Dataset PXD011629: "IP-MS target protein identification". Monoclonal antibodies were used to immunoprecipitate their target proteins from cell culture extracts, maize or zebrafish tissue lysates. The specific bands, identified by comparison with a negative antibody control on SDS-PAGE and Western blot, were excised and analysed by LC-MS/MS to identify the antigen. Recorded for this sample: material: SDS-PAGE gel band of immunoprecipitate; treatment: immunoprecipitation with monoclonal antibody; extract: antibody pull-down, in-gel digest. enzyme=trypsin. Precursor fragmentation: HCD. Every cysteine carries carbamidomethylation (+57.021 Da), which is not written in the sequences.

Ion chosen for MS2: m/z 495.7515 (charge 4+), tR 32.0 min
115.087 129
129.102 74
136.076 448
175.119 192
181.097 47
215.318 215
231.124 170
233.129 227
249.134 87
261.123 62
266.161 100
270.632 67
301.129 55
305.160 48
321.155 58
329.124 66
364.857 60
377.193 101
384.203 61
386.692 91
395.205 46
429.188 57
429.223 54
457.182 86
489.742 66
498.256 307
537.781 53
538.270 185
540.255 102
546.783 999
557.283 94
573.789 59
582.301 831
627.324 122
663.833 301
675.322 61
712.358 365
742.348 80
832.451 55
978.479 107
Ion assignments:
immonium Y	136.08
y1	175.12
internal PY-CO	233.13
b2-NH3	249.13
internal PY	261.12
b2	266.16
b4-NH3++	270.63
internal HY	301.13
y2-NH3	321.16
y9+++	364.86
internal HYQ	429.19
b3	429.22
y8-NH3++	489.74
y8++	498.26
y9-H2O++	537.78
y9-NH3++	538.27
b4-NH3	540.26
y9++	546.78
b4	557.28
y10-NH3++	573.79
y10++	582.30
y5	627.32
y11++	663.83
y12++	712.36
y6	742.35
y8-NH3	978.48
Suggested sequence: KHYQPYAPPRDFAAYR
Posterior probability: 0.99
Modifications: none; Mass error: -1.7 ppm; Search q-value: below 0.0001; Protein's organism: Homo sapiens; Neutral mass: 1978.977 Da; Residues whose order the peaks leave open: K1-H2, P9-R10, F12-Y15